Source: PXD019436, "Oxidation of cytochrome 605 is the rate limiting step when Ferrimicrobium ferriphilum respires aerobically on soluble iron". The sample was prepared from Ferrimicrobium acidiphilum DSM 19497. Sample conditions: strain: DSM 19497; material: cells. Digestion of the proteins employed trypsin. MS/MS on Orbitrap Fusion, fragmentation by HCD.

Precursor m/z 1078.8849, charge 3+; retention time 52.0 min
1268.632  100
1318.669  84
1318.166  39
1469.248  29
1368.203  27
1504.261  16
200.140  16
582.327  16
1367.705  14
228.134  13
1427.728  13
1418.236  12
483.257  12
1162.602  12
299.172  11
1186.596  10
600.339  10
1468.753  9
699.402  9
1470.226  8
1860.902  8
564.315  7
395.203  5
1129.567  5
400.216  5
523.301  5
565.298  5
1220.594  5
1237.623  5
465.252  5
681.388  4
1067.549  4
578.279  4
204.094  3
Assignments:
ion	m/z
y3+	395.203
y4+	523.301
y11+	1186.596
y14+	1427.728
y22++	1162.602
y24++	1268.632
y25++	1318.166
y26++	1367.705
y27++	1418.236
y28++	1468.753
y29++	1504.261
b2+	228.134
b3+	299.172
b4+	400.216
b6+	600.339
b7+	699.402
b11+	1129.567
b5-H2O+	483.257
b6-H2O+	582.327
b7-H2O+	681.388
a2+	200.140
int(AFFV)	465.252
y25++ iso1	1318.669
y26++ iso1	1368.203
y28++ iso1	1469.248
Interpretation: NIATTVVPDAFFVGEFVGAIGSGYIADKYGR
Match confidence: 90%
Not ruled out: none close
Elemental formula: C150H224N36O44; Calculated monoisotopic mass: 3233.6397 Da; Error: -2.1 ppm; Explained intensity: 91%; Bonds covered: 12 of 30; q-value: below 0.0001; Protein's organism: Ferrimicrobium acidiphilum